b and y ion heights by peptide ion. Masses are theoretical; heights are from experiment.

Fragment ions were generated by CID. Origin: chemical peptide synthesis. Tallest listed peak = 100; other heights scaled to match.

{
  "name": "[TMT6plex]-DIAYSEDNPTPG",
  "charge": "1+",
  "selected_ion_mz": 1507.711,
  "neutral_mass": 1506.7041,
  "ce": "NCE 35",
  "peak_list": {"458.281": [5, "b_2+"], "529.318": [11, "b_3+"], "692.382": [20, "b_4+"], "779.414": [10, "b_5+"], "908.456": [15, "b_6+"], "979.400": [1, "y_9+"], "1023.483": [100, "b_7+"], "1137.526": [98, "b_8+"], "1163.521": [1, "y_11+"], "1234.579": [11, "b_9+"], "1335.627": [68, "b_10+"], "1432.679": [2, "b_11+"]}
}

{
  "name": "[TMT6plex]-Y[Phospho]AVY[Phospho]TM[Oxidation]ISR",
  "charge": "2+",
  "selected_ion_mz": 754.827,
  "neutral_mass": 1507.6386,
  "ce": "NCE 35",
  "peak_list": {"262.151": [45, "y_2+"], "375.235": [26, "y_3+"], "433.678": [6, "y_6++"], "473.200": [79, "b_1+"], "518.730": [1, "y_8++"], "522.270": [19, "y_4+"], "544.237": [46, "b_2+"], "623.318": [50, "y_5+"], "643.305": [69, "b_3+"], "866.348": [45, "y_6+"], "886.335": [100, "b_4+"], "965.416": [22, "y_7+"], "987.383": [24, "b_5+"], "1036.453": [63, "y_8+"], "1134.418": [21, "b_6+"], "1247.502": [42, "b_7+"], "1334.534": [13, "b_8+"]}
}

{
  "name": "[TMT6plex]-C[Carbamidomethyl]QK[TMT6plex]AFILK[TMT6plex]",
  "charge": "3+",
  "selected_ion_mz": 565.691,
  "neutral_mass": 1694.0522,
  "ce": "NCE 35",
  "peak_list": {"188.642": [2, "y_1++"], "375.260": [2, "y_4++"], "376.276": [38, "y_1+"], "390.201": [14, "b_1+"], "438.262": [34, "b_3++"], "473.781": [45, "b_4++"], "489.360": [62, "y_2+"], "518.259": [7, "b_2+"], "547.315": [71, "b_5++"], "589.407": [36, "y_6++"], "602.444": [37, "y_3+"], "603.857": [100, "b_6++"], "653.437": [30, "y_7++"], "660.399": [48, "b_7++"], "749.512": [33, "y_4+"], "820.549": [21, "y_5+"], "875.517": [1, "b_3+"], "946.554": [3, "b_4+"], "1093.623": [3, "b_5+"], "1206.707": [4, "b_6+"], "1319.791": [3, "b_7+"]}
}

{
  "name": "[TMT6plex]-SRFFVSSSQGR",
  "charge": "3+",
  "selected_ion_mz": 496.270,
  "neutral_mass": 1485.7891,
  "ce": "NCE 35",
  "peak_list": {"175.119": [19, "y_1+"], "232.140": [8, "y_2+"], "237.155": [22, "b_2++"], "267.635": [2, "y_5++"], "310.690": [7, "b_3++"], "311.151": [3, "y_6++"], "317.202": [3, "b_1+"], "360.199": [13, "y_3+"], "384.224": [19, "b_4++"], "434.220": [17, "y_8++"], "447.231": [36, "y_4+"], "473.303": [9, "b_2+"], "477.274": [32, "b_6++"], "507.754": [4, "y_9++"], "520.790": [20, "b_7++"], "534.263": [38, "y_5+"], "564.306": [30, "b_8++"], "585.804": [10, "y_10++"], "620.372": [8, "b_3+"], "621.295": [100, "y_6+"], "628.335": [36, "b_9++"], "656.846": [51, "b_10++"], "720.363": [22, "y_7+"], "767.440": [2, "b_4+"], "866.509": [2, "b_5+"], "867.432": [9, "y_8+"], "953.541": [1, "b_6+"], "1014.500": [9, "y_9+"], "1127.605": [1, "b_8+"]}
}

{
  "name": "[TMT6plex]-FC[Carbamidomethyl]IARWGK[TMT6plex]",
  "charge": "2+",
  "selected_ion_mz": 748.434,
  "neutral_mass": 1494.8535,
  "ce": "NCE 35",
  "peak_list": {"376.276": [80, "y_1+"], "377.239": [68, "b_1+"], "388.242": [3, "y_4++"], "423.761": [5, "y_5++"], "433.297": [29, "y_2+"], "439.249": [8, "b_5++"], "480.303": [13, "y_6++"], "532.289": [11, "b_6++"], "537.269": [42, "b_2+"], "560.318": [36, "y_7++"], "560.800": [13, "b_7++"], "619.377": [100, "y_3+"], "650.353": [43, "b_3+"], "721.390": [93, "b_4+"], "775.478": [22, "y_4+"], "846.515": [43, "y_5+"], "877.492": [46, "b_5+"], "959.599": [26, "y_6+"], "1063.571": [14, "b_6+"], "1119.629": [100, "y_7+"], "1120.592": [51, "b_7+"]}
}

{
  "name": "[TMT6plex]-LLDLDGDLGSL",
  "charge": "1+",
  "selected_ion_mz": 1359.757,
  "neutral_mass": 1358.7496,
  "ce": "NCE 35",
  "peak_list": {"456.338": [5, "b_2+"], "571.365": [35, "b_3+"], "684.449": [10, "b_4+"], "789.399": [1, "y_8+"], "799.476": [77, "b_5+"], "856.498": [7, "b_6+"], "904.426": [1, "y_9+"], "971.525": [100, "b_7+"], "1017.510": [3, "y_10+"], "1084.609": [39, "b_8+"], "1141.630": [28, "b_9+"], "1228.662": [55, "b_10+"]}
}

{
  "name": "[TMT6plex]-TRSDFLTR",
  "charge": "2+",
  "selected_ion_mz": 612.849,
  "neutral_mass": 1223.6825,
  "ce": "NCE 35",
  "peak_list": {"175.119": [4, "y_1+"], "276.167": [2, "y_2+"], "331.218": [2, "b_1+"], "345.193": [7, "b_4++"], "369.693": [4, "y_6++"], "418.727": [2, "b_5++"], "447.743": [2, "y_7++"], "475.269": [4, "b_6++"], "487.319": [6, "b_2+"], "525.793": [16, "b_7++"], "536.319": [100, "y_4+"], "574.351": [14, "b_3+"], "651.346": [4, "y_5+"], "689.378": [85, "b_4+"], "738.378": [7, "y_6+"], "836.446": [2, "b_5+"], "894.479": [4, "y_7+"], "949.530": [4, "b_6+"], "1050.578": [18, "b_7+"]}
}

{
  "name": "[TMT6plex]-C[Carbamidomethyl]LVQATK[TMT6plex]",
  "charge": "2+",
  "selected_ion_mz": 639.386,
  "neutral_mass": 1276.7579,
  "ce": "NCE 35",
  "peak_list": {"376.276": [46, "y_1+"], "388.247": [2, "y_5++"], "390.201": [64, "b_1+"], "444.789": [2, "y_6++"], "477.323": [46, "y_2+"], "503.285": [54, "b_2+"], "548.361": [56, "y_3+"], "602.353": [100, "b_3+"], "676.419": [75, "y_4+"], "730.412": [61, "b_4+"], "775.488": [54, "y_5+"], "801.449": [50, "b_5+"], "888.572": [50, "y_6+"], "902.497": [23, "b_6+"]}
}

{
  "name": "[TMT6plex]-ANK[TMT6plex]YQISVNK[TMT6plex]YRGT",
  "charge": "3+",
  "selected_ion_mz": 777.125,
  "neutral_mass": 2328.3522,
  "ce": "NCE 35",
  "peak_list": {"301.207": [9, "b_1+"], "386.758": [9, "b_3++"], "415.250": [5, "b_2+"], "468.289": [23, "b_4++"], "484.280": [9, "y_6++"], "496.251": [14, "y_4+"], "532.319": [100, "b_5++"], "577.330": [14, "y_8++"], "588.861": [50, "b_6++"], "632.377": [50, "b_7++"], "633.872": [14, "y_9++"], "681.911": [14, "b_8++"], "697.901": [14, "y_10++"], "738.932": [23, "b_9++"], "853.509": [9, "y_5+"], "917.561": [9, "b_10++"], "935.571": [14, "b_4+"], "958.062": [9, "y_12++"], "967.552": [32, "y_6+"], "999.093": [27, "b_11++"], "1015.083": [41, "y_13++"], "1063.630": [18, "b_5+"], "1066.621": [18, "y_7+"], "1077.144": [36, "b_12++"], "1153.653": [36, "y_8+"], "1176.714": [9, "b_6+"], "1266.737": [18, "y_9+"], "1394.795": [9, "y_10+"], "1557.859": [5, "y_11+"]}
}

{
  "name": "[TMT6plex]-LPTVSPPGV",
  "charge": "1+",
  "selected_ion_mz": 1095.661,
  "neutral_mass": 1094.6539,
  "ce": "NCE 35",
  "peak_list": {"343.254": [11, "b_1+"], "369.213": [16, "y_4+"], "440.307": [1, "b_2+"], "456.245": [3, "y_5+"], "541.355": [9, "b_3+"], "640.423": [35, "b_4+"], "727.455": [100, "b_5+"], "753.414": [32, "y_8+"], "824.508": [2, "b_6+"], "978.582": [6, "b_8+"]}
}

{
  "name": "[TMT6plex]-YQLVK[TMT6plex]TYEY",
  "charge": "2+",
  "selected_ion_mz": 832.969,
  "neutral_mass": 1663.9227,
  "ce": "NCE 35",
  "peak_list": {"393.234": [15, "b_1+"], "521.292": [23, "b_2+"], "545.855": [39, "b_5++"], "596.379": [37, "b_6++"], "634.376": [23, "b_3+"], "677.910": [53, "b_7++"], "733.445": [25, "b_4+"], "742.432": [100, "b_8++"], "932.493": [31, "y_5+"], "1031.561": [21, "y_6+"], "1090.703": [4, "b_5+"], "1144.645": [17, "y_7+"], "1191.750": [1, "b_6+"], "1272.704": [18, "y_8+"]}
}

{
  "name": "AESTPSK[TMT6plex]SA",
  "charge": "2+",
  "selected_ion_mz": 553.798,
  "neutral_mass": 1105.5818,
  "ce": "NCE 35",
  "peak_list": {"201.087": [9, "b_2+"], "288.119": [4, "b_3+"], "311.192": [2, "y_4++"], "359.718": [40, "y_5++"], "389.167": [17, "b_4+"], "410.242": [17, "y_6++"], "453.758": [36, "y_7++"], "465.758": [41, "b_7++"], "486.219": [2, "b_5+"], "509.274": [58, "b_8++"], "518.280": [26, "y_8++"], "534.345": [7, "y_3+"], "573.251": [3, "b_6+"], "621.377": [5, "y_4+"], "718.430": [100, "y_5+"], "819.477": [5, "y_6+"], "906.509": [8, "y_7+"], "930.509": [2, "b_7+"]}
}